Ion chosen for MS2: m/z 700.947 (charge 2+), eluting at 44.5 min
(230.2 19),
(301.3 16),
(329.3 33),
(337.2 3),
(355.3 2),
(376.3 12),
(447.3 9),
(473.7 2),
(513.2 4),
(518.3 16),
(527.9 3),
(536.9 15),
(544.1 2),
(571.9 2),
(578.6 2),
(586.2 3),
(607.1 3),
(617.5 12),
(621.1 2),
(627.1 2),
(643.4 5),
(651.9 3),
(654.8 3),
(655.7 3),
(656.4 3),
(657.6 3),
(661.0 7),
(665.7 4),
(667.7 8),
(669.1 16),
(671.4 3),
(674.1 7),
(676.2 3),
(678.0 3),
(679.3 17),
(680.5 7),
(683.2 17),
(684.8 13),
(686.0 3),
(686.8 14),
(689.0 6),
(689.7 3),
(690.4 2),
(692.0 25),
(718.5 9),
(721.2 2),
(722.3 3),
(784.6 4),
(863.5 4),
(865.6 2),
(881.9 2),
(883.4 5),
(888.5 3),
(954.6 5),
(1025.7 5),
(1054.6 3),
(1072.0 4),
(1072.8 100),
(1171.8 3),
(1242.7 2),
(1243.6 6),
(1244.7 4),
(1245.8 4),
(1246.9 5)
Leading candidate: [+229.1629]-VPSK[+42.0106]TVAAK[+229.1629]
Estimated confidence: high
Mods: a TMT 6/10/11-plex tag on the N-terminus, acetylation on K4 and a TMT 6/10/11-plex tag on K9
Intensity explained: 52%
Cleavages seen: 7 of 8
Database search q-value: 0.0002
Protein: DNA topoisomerase 2-beta (TOP2B, Q02880)
Species: Homo sapiens
Peaks accounted for: a1 (301.3); b1 (329.3); y1 (376.3); y2 (447.3); y3 (518.3); y8++ (536.9); y4 (617.5); p-H2O++ (692.0); y5 (718.5); b5 (784.6); b6-H2O (865.6); y6 (888.5); b7 (954.6); b8 (1025.7); y8-H2O (1054.6); y8 (1072.8)

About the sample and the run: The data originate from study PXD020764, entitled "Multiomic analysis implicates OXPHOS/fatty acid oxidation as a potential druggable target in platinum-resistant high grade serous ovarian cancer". Organism of origin: Homo sapiens. Sample conditions: material: cells; health: high grade serous ovarian cancer; extract: acetyl-lysine peptide enrichment (acetylome); multiplexed conditions: cell line pairs (platinum-sensitive and resistant), carboplatin 8 h, 24 h or vehicle, plus bridge channel. The protease here was trypsin. The fragmentation method was CID, and the measurements were made on Orbitrap Fusion. The fragment scans are low resolution (about ±0.5 m/z).